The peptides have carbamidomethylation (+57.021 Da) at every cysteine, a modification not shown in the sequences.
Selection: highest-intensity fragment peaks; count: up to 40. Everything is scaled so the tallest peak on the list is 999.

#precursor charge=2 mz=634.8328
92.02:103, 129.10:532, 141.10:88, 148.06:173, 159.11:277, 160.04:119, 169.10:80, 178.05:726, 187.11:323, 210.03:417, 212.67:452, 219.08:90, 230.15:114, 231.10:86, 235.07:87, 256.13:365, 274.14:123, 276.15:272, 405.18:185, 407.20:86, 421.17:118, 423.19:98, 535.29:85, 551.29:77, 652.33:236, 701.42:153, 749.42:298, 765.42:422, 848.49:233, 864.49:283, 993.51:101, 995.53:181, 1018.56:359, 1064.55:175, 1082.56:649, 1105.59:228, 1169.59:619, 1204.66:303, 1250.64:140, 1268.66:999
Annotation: parent 1268.66, y_9 1082.56, y_10 1169.59, y_6 765.42, b_3-H2O 256.13, y_9-CH4SO 1018.56, b_2 187.11, y_7 864.49, a_2 159.11, y_2 276.15, y_5 652.33, y_10-CH4SO 1105.59, b_4 405.18, y_8 995.53, y_9-H2O 1064.55, y_1 148.06, y_6-CH4SO 701.42, b_3 274.14, int TK 230.15, b_9 993.51, y_3 423.19, int SM 219.08, b_2-H2O 169.10, y_4 551.29
Sequences that fit: {"VSSMVLTKM[Oxidation]KE": "firm, 99%"}
PTMs: oxidation on M9; Elemental formula: C53H97N13O18S2; Calculated mass: 1267.6516 Da; Bond coverage: 10 of 10; Observed mass: 1267.651 Da; Residues the ladder does not order: none

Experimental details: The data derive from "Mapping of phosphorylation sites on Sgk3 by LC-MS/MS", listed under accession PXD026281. Species of origin: Homo sapiens. The study maps phosphorylation sites on recombinant human Sgk3 kinase purified from two expression hosts, insect Sf9 cells and human HEK 293T cells, to check stimulation loop, turn motif and hydrophobic motif phosphorylation. Each purified protein was digested with GluC and analysed by LC-MS/MS. Sample details: strain: Sf9 insect cells (expression host); material: purified recombinant Sgk3 protein; extract: GluC digest. Enzyme used for proteolysis: Glu-C. Instrument = Q Exactive. Where isotope peaks gave a fragment's charge, it was converted to its singly charged m/z.